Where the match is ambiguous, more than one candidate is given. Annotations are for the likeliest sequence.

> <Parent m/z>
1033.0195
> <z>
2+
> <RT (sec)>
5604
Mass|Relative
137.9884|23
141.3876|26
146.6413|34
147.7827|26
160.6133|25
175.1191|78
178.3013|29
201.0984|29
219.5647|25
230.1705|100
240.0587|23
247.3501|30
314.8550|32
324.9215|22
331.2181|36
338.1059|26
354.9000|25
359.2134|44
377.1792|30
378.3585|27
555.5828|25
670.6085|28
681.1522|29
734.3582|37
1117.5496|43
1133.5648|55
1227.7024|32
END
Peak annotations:
- y1, 175.1191
- tag ion, 230.1705
- a1, 331.2181
- b1, 359.2134
- y3, 377.1792
- b5, 734.3582
- y10, 1117.5496
- b9, 1133.5648
Peptide call: [+229.1629]-ESNSSLTGQLAELESDR
Assignment confidence: 0.90
Alternatives: n/a
Modifications: a TMT 6/10/11-plex tag on the N-terminus; Elemental formula: C81[13C]4H142N23[15N]O35; Theoretical neutral mass: 2064.0174 Da; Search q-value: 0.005; Protein match: Coiled-coil domain-containing protein 136 (Ccdc136, Q3TVA9); Species: Mus musculus; Precursor neutral mass: 2064.024 Da; Order not fixed by the main ion series: S2-S5, L6-T7, G8-Q9, L10-E14, S15-D16

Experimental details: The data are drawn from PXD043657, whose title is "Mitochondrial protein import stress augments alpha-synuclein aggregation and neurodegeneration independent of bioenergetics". Origin (species): Mus musculus. The sample: material: spinal cord, Triton X-100 insoluble fraction; extract: 0.5% Triton X-100 insoluble fraction. Proteolysis: trypsin. Note that the instrument was Orbitrap Fusion Lumos.